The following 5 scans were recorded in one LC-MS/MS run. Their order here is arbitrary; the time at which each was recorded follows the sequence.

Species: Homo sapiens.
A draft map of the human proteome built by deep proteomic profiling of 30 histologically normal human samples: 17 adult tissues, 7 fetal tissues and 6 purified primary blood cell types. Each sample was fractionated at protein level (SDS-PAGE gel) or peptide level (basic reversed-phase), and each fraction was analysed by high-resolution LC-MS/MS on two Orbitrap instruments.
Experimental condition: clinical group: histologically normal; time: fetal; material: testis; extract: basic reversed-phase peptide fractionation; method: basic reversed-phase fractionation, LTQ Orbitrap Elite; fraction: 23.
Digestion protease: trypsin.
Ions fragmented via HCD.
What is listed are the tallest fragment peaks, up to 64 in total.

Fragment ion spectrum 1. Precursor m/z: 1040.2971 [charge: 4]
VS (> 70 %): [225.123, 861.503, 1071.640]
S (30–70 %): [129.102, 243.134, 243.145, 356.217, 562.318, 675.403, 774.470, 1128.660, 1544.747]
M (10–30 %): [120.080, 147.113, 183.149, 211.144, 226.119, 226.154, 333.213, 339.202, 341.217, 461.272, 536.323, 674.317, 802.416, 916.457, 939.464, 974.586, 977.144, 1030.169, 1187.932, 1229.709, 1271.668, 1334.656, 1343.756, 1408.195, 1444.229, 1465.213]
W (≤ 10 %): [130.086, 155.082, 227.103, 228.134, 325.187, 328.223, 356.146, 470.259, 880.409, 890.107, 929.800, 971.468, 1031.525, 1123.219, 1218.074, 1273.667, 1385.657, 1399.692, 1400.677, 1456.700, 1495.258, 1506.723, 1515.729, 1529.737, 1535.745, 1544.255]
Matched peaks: 147.113 y1 +K; 333.213 y3 +SV; 461.272 y4 +Q; 562.318 y5 +T; 675.403 y6 +L; 774.470 y7 +V; 861.503 y8 +S; 974.586 y9 +L; 1071.640 y10 +P; 536.323 y10 2+; 1128.660 y11 +G; 1229.709 y12 +T; 1343.756 y13 +N; 1444.229 y25 2+; 243.134 b2 +[Acetyl]-SL; 356.217 b3 +L; 470.259 b4 +N; 1271.668 b11; 1334.656 b22 2+; 890.107 b22 3+; 1408.195 b23 2+ +F; 1465.213 b24 2+ +N; 977.144 b24 3+; 1515.729 b25 2+ +T; 1544.255 b26 2+ +G; 129.102 y1-H2O; 130.086 y1-NH3; 225.123 b2-H2O; 339.202 b6-H2O 2+; 1456.700 b24-NH3 2+; 1506.723 b25-H2O 2+; 1535.745 b26-NH3 2+; 328.223 a3; 155.082 GP internal; 183.149 PL-CO internal; 211.144 PL internal; 226.154 KP internal; 227.103 PE internal; 228.134 LN internal; 243.145 NK internal; 341.217 LLN internal; 356.146 PEE internal; 674.317 PKSEMT internal; 120.080 Imm-F
Interpretation: [Acetyl]-SLLNKPKSEMTPEELQKREEEEFNTGPLSVLTQSVK (0.99)
Elution time: 57.0 minutes

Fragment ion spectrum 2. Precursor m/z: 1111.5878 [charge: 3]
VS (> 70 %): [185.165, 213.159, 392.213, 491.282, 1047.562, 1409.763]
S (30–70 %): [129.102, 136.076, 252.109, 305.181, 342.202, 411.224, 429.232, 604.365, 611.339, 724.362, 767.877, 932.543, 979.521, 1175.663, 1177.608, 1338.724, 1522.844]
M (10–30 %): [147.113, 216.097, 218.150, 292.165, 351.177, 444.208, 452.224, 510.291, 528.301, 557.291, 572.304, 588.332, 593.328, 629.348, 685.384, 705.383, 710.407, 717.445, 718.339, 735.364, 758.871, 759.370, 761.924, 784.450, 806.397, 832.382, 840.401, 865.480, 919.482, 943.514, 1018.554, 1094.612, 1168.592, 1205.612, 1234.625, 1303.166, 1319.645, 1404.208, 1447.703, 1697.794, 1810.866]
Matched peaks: 147.113 y1 +K; 218.150 y2 +A; 305.181 y3 +S; 392.213 y4 +S; 491.282 y5 +V; 604.365 y6 +I; 717.445 y7 +L; 932.543 y9 +SQ; 1047.562 y10 +D; 1175.663 y11 +K; 588.332 y11 2+; 1338.724 y12 +Y; 1409.763 y13 +A; 705.383 y13 2+; 1522.844 y14 +I; 761.924 y14 2+; 943.514 y17 2+ +SYL; 1177.608 y21 2+; 1234.625 y22 2+ +N; 1303.166 y23 2+ +H; 213.159 b2 +VL; 342.202 b3 +E; 429.232 b4 +S; 528.301 b5 +V; 629.348 b6 +T; 865.480 b8 +VH; 979.521 b9 +N; 1205.612 b11 +PE; 1319.645 b12 +N; 1447.703 b13 +Q; 724.362 b13 2+; 767.877 b14 2+ +S; 1697.794 b15 +Y; 129.102 y1-H2O; 1168.592 y21-H2O 2+; 411.224 b4-H2O; 510.291 b5-H2O; 611.339 b6-H2O; 710.407 b7-H2O; 758.871 b14-H2O 2+; 759.370 b14-NH3 2+; 840.401 b15-H2O 2+; 185.165 a2; 216.097 QS internal; 252.109 HN internal; 292.165 YK internal; 351.177 VHN internal; 444.208 DSQL internal; 452.224 TVHN internal; 136.076 Imm-Y
Interpretation: VLESVTVHNPENQSYLIAYKDSQLIVSSAK (0.99)
Elution time: 49.8 minutes

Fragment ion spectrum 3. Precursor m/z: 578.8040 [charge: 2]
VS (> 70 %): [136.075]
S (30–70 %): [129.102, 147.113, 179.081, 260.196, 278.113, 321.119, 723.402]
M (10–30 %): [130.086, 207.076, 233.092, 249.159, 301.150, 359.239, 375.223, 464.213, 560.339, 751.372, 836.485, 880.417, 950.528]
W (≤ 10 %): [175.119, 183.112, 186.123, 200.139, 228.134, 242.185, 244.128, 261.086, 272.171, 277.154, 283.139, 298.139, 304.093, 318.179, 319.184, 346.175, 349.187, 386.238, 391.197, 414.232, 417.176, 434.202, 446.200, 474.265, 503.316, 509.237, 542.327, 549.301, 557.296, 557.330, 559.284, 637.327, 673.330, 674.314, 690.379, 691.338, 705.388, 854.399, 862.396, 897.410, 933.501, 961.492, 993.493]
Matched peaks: 147.113 y1 +K; 260.196 y2 +I; 375.223 y3 +D; 503.316 y4 +K; 560.339 y5 +G; 723.402 y6 +Y; 836.485 y7 +L; 950.528 y8 +N; 207.076 b1 +[Carbamyl]-Y; 321.119 b2 +N; 434.202 b3 +L; 897.410 b7; 129.102 y1-H2O; 130.086 y1-NH3; 242.185 y2-H2O; 542.327 y5-H2O; 705.388 y6-H2O; 933.501 y8-NH3; 304.093 b2-NH3; 417.176 b3-NH3; 179.081 a1; 186.123 GK internal; 200.139 NL-CO internal; 228.134 NL internal; 244.128 KD internal; 249.159 LY-CO internal; 277.154 LY internal; 301.150 GKD internal; 349.187 YGK internal; 391.197 NLY internal; 414.232 GKDI internal; 464.213 YGKD internal; 136.075 Imm-Y
Interpretation: [Carbamyl]-YNLYGKDIK (0.99)
Elution time: 32.7 minutes

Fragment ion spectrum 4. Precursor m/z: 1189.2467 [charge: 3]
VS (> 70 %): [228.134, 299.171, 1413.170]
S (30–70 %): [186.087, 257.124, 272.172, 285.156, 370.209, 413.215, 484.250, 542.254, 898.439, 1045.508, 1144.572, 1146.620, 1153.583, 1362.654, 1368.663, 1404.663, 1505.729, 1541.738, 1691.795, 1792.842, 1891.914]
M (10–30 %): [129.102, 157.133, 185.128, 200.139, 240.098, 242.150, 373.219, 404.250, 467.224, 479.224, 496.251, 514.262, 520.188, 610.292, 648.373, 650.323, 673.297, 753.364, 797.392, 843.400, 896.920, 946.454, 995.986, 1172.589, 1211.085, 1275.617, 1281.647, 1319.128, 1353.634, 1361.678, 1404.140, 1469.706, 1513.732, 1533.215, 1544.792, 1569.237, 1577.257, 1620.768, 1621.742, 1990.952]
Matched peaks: 272.172 y2 +PR; 373.219 y3 +T; 650.323 y6 +GGY; 797.392 y7 +F; 898.439 y8 +T; 1045.508 y9 +F; 1144.572 y10 +V; 1281.647 y11 +H; 1368.663 y12 +S; 1505.729 y13 +H; 753.364 y13 2+; 1620.768 y14 +D; 1691.795 y15 +A; 1792.842 y16 +T; 896.920 y16 2+; 1891.914 y17 +V; 946.454 y17 2+; 1990.952 y18 +V; 995.986 y18 2+; 1153.583 y21 2+ +TLT; 1211.085 y22 2+ +D; 1275.617 y23 2+ +E; 1319.128 y24 2+ +S; 1362.654 y25 2+ +S; 1413.170 y26 2+ +T; 1469.706 y27 2+ +L; 1541.738 y29 2+ +GS; 1577.257 y30 2+ +A; 228.134 b2 +[Carbamyl]-AI; 285.156 b3 +G; 413.215 b4 +Q; 484.250 b5 +A; 1353.634 y25-H2O 2+; 1404.663 y26-NH3 2+; 1533.215 y29-NH3 2+; 467.224 b5-NH3; 610.292 b7-H2O; 200.139 a2; 186.087 GQ internal; 257.124 GQA internal; 299.171 IGQ internal; 370.209 IGQA internal
Interpretation: [Carbamyl]-AIGQAGSLTSSEDTLTVVTADHSHVFTFGGYTPR (0.99)
Elution time: 59.9 minutes

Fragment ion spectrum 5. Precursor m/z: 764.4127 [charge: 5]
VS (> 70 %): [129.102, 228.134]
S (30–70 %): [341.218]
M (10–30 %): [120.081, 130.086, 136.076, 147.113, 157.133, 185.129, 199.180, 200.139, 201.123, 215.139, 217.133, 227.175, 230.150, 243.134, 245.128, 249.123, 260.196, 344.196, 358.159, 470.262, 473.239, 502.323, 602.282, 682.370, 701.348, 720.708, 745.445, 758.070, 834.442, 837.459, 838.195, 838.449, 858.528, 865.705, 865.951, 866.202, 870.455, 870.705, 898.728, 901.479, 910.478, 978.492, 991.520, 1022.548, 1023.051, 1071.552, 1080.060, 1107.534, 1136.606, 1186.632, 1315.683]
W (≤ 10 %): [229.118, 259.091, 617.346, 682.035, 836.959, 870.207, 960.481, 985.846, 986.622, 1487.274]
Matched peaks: 147.113 y1 +K; 260.196 y2 +L; 502.323 y4 +EL; 617.346 y5 +D; 745.445 y6 +K; 858.528 y7 +L; 986.622 y8 +K; 836.959 y14 2+; 901.479 y15 2+ +E; 1022.548 y17 2+ +NK; 682.035 y17 3+; 1080.060 y18 2+ +D; 1136.606 y19 2+ +I; 758.070 y19 3+; 991.520 y25 3+; 228.134 b2 +[Carbamyl]-AL; 341.218 b3 +I; 470.262 b4 +E; 129.102 y1-H2O; 130.086 y1-NH3; 1071.552 y18-NH3 2+; 200.139 a2; 344.196 PFV internal; 358.159 VEE internal; 473.239 PFVE internal; 602.282 PFVEE internal; 701.348 PFVEEV internal; 120.081 Imm-F; 682.370 y17 3+ isotope; 837.459 y14 2+ isotope; 1023.051 y17 2+ isotope
Interpretation: [Carbamyl]-ALIEFTKPFVEEVIDNKENSLENEKLKDELLK (0.99)
Elution time: 73.5 minutes